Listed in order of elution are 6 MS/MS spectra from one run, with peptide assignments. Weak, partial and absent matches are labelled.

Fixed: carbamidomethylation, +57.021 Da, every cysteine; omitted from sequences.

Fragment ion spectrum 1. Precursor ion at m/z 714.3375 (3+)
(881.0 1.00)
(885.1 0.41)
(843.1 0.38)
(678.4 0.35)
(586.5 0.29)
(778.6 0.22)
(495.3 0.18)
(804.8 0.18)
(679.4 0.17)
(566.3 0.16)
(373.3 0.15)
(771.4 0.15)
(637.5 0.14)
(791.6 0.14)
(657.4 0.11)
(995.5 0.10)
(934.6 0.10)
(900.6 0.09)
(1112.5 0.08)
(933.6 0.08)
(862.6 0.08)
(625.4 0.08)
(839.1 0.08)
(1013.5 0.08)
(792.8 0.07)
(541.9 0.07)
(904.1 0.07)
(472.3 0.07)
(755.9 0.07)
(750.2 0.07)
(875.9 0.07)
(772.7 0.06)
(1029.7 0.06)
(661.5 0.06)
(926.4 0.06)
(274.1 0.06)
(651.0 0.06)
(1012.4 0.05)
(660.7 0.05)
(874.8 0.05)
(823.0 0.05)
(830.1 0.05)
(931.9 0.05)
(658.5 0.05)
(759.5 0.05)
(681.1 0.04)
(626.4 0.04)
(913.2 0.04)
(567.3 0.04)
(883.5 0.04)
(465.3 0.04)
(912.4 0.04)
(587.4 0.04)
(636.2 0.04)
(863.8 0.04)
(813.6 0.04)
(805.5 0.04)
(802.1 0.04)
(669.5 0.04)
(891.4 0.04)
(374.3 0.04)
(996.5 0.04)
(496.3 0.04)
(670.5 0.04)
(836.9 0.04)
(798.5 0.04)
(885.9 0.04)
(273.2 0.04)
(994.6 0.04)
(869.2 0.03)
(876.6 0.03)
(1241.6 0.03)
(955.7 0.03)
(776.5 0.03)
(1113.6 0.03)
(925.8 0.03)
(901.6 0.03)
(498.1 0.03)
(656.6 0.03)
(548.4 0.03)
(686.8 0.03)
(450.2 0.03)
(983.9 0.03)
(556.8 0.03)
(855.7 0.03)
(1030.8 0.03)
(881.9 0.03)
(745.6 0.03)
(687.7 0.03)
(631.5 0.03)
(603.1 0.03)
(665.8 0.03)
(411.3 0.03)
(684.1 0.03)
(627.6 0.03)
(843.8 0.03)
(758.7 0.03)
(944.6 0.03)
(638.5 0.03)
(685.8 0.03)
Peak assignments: y(2) 274.1, y(3) 373.3, y(3) isotope 374.3, b(4) 465.3, y(4) 472.3, y(5) 586.5, y(5) isotope 587.4, y(6) 657.4, y(6) isotope 658.5, y(7) 771.4, b(14)++ 778.6, y(8)-NH3 883.5, b(16)++ 885.1, y(8) 900.6, y(8) isotope 901.6, y(16)++ 912.4, b(8) 926.4, b(17)++ 934.6, b(9)-H2O 995.5, b(9)-H2O isotope 996.5, b(9) 1013.5, b(10) 1112.5, b(10) isotope 1113.6, b(11) 1241.6
Sequence: FAVFCN(deam)GESVEENANVVVR
Estimated confidence: probable, 95%
Competing matches: none in contention

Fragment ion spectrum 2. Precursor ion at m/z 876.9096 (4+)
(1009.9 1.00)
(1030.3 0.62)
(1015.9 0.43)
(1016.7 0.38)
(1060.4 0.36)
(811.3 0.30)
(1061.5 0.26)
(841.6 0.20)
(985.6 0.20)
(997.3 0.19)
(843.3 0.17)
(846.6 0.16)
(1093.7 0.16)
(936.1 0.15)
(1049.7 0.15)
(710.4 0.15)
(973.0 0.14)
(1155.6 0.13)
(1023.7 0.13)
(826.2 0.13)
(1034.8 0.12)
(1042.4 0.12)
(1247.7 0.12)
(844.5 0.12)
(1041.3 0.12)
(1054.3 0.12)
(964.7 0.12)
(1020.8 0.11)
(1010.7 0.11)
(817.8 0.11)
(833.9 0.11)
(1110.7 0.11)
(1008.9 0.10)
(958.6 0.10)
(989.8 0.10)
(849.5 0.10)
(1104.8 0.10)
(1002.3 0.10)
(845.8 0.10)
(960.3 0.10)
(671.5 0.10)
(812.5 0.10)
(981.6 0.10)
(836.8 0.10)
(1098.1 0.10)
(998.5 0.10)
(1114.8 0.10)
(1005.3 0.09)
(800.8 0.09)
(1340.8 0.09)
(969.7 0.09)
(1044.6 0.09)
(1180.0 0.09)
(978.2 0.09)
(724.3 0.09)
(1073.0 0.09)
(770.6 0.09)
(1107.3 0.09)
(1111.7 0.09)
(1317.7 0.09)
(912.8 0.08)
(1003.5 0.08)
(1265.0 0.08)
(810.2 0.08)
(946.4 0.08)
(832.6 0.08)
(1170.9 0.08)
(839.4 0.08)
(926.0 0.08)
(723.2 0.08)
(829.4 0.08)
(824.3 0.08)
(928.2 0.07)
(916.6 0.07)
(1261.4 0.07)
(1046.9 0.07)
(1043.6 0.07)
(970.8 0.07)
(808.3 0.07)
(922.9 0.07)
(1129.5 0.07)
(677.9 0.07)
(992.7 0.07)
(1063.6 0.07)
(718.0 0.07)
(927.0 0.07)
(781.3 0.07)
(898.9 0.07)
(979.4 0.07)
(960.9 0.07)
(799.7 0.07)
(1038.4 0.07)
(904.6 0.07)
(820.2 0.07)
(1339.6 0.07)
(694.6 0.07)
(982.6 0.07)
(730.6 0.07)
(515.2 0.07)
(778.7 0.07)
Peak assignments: y(5) 710.4, b(7)-NH3 724.3, b(8)-NH3 781.3, y(6) 811.3, y(6) isotope 812.5, b(19)++ 973.0, y(17)++ 1030.3, b(21)++ 1093.7, b(11) 1129.5, y(10) 1317.7
Sequence: QNKAEGLGMVTEEGSGEKVLQDDEFTCDLFR picked at isotope +2
Estimated confidence: secure, 98%
Competing matches: none in contention

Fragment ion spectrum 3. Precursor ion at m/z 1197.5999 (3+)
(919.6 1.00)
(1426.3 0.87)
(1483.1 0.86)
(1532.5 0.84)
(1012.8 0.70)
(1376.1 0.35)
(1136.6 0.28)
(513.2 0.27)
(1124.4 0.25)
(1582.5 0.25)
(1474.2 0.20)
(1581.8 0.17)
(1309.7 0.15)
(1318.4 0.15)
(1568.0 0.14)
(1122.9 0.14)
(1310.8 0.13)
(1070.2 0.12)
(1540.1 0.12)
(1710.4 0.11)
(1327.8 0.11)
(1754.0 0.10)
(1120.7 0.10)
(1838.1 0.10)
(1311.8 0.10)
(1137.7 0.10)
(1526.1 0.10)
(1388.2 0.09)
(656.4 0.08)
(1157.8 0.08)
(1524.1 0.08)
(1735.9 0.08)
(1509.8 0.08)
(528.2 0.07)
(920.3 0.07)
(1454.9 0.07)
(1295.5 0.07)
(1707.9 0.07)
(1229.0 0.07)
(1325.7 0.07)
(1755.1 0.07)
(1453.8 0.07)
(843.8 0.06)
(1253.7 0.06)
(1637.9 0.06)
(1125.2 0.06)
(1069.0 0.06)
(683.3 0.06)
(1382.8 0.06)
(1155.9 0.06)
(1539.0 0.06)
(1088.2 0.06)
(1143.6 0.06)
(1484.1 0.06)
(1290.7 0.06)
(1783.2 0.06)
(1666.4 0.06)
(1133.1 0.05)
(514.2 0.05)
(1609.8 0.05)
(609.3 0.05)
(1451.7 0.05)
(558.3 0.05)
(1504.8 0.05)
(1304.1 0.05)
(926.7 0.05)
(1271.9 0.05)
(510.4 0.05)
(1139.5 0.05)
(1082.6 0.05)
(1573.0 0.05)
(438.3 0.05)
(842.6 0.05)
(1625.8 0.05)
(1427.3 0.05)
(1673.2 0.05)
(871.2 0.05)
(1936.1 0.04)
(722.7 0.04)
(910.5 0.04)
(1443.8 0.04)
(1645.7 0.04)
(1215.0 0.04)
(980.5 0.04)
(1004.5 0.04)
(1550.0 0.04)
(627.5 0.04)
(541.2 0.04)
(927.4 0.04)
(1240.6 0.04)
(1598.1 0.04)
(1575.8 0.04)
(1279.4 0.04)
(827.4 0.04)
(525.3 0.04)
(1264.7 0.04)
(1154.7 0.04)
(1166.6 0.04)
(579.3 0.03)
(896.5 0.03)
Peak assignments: b(6)-H2O 510.4, y(5) 513.2, y(5) isotope 514.2, b(7) 627.5, y(17)++ 871.2, y(18)++ 919.6, y(10)-H2O 980.5, y(19)++ 1012.8, y(21)-H2O++ 1124.4, b(23)++ 1253.7, y(24)++ 1318.4, y(25)++ 1376.1, y(26)++ 1426.3, y(27)++ 1483.1, y(28)++ 1532.5, y(15) 1539.0, b(29)++ 1540.1, b(15)-H2O 1550.0, b(15) 1568.0, y(29)++ 1581.8, b(16) 1754.0, b(16) isotope 1755.1, y(18) 1838.1
Sequence: TAGAQVVLTDQELQLWPSDLDKPSAS(fo)EGLPPGSR
Estimated confidence: favoured, 65%
Competing matches: TAGAQVVLTDQELQLWPS(fo)DLDKPSASEGLPPGSR - outside chance, 15%
Too few site-determining ions to place the modification firmly.

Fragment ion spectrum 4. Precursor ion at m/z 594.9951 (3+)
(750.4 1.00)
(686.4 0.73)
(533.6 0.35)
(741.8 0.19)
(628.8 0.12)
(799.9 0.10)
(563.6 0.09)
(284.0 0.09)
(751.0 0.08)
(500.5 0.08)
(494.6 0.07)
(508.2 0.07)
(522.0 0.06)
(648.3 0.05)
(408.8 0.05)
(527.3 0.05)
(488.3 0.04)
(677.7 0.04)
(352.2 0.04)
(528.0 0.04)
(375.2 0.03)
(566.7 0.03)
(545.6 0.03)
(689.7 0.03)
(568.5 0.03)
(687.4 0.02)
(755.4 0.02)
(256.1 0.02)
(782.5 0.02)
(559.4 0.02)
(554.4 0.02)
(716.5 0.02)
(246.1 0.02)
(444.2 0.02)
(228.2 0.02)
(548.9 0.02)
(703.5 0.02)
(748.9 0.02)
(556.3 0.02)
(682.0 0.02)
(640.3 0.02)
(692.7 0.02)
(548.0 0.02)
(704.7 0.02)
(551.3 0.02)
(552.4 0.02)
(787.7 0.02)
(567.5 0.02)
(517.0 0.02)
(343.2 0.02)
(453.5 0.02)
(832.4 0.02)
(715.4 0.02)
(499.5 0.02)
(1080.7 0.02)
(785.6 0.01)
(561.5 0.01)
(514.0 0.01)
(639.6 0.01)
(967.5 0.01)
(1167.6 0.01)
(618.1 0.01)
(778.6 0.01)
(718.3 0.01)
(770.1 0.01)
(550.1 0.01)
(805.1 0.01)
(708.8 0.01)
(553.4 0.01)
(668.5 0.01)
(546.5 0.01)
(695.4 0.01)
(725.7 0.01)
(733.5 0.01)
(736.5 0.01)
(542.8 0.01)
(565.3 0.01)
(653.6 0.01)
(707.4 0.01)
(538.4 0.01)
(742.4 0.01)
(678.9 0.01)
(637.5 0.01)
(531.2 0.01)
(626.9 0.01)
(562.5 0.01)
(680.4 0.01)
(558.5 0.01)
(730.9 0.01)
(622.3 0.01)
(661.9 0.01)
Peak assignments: a(3) 256.1, b(3) 284.0, y(6)++ 352.2, y(3) 375.2, y(7)++ 408.8, y(4) 488.3, y(9)++ 508.2, b(5) 527.3, y(14)+++ 533.6, y(10)-H2O++ 563.6, y(11)++ 628.8, b(12)++ 648.3, y(12)++ 686.4, y(13)-H2O++ or y(13)-NH3++ 741.8, y(13)++ 750.4, y(14)++ 799.9
Sequence: (fo)-GVVQDLQQAISKLEAR
Estimated confidence: probable, 85%
Competing matches: none in contention

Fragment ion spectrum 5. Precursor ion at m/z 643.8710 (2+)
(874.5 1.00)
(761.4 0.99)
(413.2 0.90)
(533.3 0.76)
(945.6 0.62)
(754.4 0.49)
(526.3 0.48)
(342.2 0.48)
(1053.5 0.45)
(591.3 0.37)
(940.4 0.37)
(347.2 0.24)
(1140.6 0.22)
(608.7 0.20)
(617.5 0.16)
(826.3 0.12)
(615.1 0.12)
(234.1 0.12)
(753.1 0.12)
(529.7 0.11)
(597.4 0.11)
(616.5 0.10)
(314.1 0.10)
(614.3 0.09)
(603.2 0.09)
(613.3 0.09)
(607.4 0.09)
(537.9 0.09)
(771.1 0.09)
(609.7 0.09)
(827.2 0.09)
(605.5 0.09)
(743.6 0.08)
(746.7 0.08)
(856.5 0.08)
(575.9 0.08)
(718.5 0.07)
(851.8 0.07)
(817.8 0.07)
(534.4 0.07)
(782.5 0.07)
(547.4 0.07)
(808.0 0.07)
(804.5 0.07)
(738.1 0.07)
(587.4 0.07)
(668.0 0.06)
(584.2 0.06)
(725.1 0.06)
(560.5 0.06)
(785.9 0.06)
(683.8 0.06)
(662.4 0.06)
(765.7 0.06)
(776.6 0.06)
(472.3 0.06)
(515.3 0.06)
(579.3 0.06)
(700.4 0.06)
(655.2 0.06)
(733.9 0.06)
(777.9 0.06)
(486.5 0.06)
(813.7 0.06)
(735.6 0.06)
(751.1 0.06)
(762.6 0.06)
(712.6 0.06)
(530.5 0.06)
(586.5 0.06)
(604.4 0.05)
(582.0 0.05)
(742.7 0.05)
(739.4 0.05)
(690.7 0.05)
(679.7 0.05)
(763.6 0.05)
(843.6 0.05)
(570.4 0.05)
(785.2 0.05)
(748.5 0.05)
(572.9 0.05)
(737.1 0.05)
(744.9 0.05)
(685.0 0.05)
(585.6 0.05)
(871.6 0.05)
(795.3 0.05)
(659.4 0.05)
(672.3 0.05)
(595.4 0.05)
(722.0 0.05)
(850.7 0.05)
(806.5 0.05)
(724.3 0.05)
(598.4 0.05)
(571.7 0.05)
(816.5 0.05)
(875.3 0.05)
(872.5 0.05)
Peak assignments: y(2) 234.1, a(3) 314.1, b(3) 342.2, y(3) 347.2, b(4) 413.2, y(4)-H2O 515.3, b(5) 526.3, y(4) 533.3, y(4) isotope 534.4, b(7) 754.4, y(6) 761.4, y(6) isotope 762.6, y(7)-H2O 856.5, y(7) 874.5, b(8) 940.4, y(8) 945.6, b(9) 1053.5, b(10) 1140.6
Sequence: (fo)-SLLAIDLWLSK
Estimated confidence: probable, 90%
Competing matches: none in contention

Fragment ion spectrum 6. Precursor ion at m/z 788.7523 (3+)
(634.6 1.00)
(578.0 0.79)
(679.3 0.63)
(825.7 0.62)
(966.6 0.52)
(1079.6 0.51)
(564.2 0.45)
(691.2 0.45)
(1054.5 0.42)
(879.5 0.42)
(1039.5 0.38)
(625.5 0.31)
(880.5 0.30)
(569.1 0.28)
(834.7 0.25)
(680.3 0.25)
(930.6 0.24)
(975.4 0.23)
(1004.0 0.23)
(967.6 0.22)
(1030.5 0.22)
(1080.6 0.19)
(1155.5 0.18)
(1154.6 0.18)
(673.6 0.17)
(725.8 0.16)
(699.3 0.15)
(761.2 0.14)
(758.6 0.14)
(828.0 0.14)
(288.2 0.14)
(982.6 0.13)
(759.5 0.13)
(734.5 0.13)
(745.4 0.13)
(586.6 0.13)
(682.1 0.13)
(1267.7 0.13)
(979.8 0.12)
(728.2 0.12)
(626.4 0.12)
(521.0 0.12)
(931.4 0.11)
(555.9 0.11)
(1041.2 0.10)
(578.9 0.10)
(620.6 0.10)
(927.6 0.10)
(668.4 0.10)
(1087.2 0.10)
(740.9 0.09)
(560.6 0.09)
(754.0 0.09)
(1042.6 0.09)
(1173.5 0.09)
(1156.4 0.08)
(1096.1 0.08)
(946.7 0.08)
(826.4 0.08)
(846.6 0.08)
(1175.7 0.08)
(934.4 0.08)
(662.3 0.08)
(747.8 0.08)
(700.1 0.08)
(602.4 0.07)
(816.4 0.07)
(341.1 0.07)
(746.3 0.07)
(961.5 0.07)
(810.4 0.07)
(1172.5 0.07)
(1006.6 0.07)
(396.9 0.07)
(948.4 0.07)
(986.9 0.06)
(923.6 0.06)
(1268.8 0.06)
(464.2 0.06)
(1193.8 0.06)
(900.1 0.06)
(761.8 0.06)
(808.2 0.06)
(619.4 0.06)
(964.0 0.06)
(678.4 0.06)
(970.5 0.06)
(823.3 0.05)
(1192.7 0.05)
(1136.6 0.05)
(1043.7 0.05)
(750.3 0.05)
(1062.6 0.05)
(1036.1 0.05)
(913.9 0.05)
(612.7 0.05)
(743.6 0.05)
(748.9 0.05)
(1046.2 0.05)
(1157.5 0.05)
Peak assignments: y(2) 288.2, b(3)-H2O 341.1, y(4) 564.2, b(11)-H2O++ 578.0, b(12)-H2O++ 634.6, y(5)-NH3 662.3, y(5) 679.3, y(5) isotope 680.3, b(13)-H2O++ 691.2, b(14)-H2O++ 734.5, b(14)++ 743.6, b(7) 745.4, b(7) isotope 746.3, y(14)++ 810.4, y(7) 879.5, y(7) isotope 880.5, y(8) 966.6, y(8) isotope 967.6, y(17)++ 975.4, b(18)++ 982.6, b(19)++ 1039.5, y(19)++ 1054.5, y(9)-NH3 1062.6, y(9) 1079.6, y(9) isotope 1080.6, b(11)-H2O 1154.6, b(11) 1172.5, y(10)-NH3 1175.7, y(10) 1192.7, b(12)-H2O 1267.7, b(12)-H2O isotope 1268.8
Sequence: (fo)-TQTGNNTTVNIIISTVDYLLR
Estimated confidence: uncertain, 50%
Competing matches: T(fo)QTGNNTTVNIIISTVDYLLR - outside chance, 25%; TQT(fo)GNNTTVNIIISTVDYLLR - outside chance, 10%
Too few site-determining ions to place the modification firmly.

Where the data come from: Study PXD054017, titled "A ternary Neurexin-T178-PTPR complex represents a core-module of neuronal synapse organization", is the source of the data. Organisms in this study: Mus musculus and Rattus norvegicus. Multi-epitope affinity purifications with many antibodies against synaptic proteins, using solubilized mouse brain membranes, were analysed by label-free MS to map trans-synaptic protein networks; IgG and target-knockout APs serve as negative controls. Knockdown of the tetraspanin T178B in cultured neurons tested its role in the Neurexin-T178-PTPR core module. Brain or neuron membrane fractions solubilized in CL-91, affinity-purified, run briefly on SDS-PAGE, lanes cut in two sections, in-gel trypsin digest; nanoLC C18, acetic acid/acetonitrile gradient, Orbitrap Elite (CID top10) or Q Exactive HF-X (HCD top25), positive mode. Experimental condition: material: brain membrane fraction; treatment: affinity purification with anti-GBRG2; method: Orbitrap Elite, CID top10. Cleavage enzyme: trypsin. Fragment tolerance: 0.5 m/z.